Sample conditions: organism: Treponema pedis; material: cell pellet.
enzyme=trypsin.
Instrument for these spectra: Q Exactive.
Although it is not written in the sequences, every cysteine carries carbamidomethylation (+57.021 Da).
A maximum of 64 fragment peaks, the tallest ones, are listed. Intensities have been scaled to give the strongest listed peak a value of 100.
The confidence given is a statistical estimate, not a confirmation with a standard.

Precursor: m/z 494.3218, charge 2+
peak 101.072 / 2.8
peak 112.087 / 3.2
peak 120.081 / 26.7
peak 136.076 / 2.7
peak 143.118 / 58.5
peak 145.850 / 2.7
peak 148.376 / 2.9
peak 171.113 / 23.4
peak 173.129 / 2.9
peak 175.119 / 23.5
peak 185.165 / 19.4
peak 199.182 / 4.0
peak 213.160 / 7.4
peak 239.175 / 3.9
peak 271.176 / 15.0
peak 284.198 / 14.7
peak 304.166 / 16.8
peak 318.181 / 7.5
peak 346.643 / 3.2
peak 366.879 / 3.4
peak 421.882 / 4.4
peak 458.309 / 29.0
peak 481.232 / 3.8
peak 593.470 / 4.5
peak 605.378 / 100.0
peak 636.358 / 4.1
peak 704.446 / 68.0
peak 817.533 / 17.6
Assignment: GIIVFGIIR
How sure: 99%
Not ruled out: nothing close
Mods: none | Formula: C48H82N12O10 | Calculated monoisotopic mass: 986.6277 Da | Precursor error: +1.4 ppm | Explained intensity: 90% | Source protein: Long-chain-fatty-acid--CoA ligase (TPE_2471, S5ZWY0) | Protein positions: 296-304 | Order not shown by the fragments: G1-I2, G6-I8
Explained peaks: 112.087: R-NH3 immonium; 120.081: F immonium; 143.118: a2; 171.113: b2; 175.119: y1; 185.165: internal IV-CO; 213.160: internal IV; 271.176: y2-NH3; 284.198: b3; 304.166: internal VFG; 318.181: internal FGI; 458.309: y4; 605.378: y5; 704.446: y6; 817.533: y7